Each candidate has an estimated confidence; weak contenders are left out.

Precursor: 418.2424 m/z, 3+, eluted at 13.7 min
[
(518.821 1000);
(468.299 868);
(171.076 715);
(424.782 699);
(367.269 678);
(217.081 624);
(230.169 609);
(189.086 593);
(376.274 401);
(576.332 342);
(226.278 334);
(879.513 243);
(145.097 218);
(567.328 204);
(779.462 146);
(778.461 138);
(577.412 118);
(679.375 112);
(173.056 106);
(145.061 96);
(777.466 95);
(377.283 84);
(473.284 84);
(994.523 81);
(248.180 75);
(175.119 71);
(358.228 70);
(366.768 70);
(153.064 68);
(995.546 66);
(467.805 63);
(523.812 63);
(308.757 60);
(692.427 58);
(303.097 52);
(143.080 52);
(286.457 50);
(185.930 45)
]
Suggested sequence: (ac)-SSESSK(tmt)K(tmt) (confidence 0.85)
Modified residues: acetylation on the N-terminus, a TMT 6/10/11-plex tag on K6 and a TMT 6/10/11-plex tag on K7
Molecular formula: C47[13C]8H95N11[15N]2O19
Intensity explained: 41%
Bonds covered: 3 of 6
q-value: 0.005
From protein: THO complex subunit 5 (THOC5, Q13769)
Residues: 2-8
Protein's organism: Homo sapiens
Stretches of unproven order: S1-S2, E3-S5
Fragment annotation: y1 376.274 | y2^2 367.269 | y5^2 518.821 | b2 217.081 | a2 189.086 | cleaved tag 230.169

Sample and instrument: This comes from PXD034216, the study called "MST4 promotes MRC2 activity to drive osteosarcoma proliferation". The sample material stems from Homo sapiens. Conditions of this sample: strain: SaOS-2; material: osteosarcoma cells; tmt mix: MST4 overexpression and empty vector control, three replicates each. Protein cleavage by trypsin. The fragmentation method was HCD, and the measurements were made on Orbitrap Fusion.